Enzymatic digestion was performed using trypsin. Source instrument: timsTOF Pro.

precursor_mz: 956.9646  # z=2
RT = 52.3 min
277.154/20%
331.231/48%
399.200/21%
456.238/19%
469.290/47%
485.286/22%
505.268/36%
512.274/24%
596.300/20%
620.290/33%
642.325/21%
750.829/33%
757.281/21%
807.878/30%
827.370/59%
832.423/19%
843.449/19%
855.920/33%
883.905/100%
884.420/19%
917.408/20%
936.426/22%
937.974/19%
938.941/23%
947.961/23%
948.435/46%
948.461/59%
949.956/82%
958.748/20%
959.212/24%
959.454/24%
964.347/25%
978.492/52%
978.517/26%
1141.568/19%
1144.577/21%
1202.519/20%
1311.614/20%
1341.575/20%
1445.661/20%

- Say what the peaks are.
  - y(3) +ALK, 331.231
- y(8), 978.517
- y(9) +Y, 1141.568
- y(13)++, 807.878
- b(5), 512.274
- b(12), 1445.661
- b(14)++ +HA, 827.370
- b(15)++ +L, 883.905
- y(14)-NH3++, 855.920
- b(8)-H2O, 917.408
- precursor-H2O++, 947.961
- precursor-NH3++, 948.461
- int(LNVE), 456.238

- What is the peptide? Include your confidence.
  1. NALNVEMYHEIMHALK [99%]

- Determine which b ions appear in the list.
  b5, b12, b14 and b15.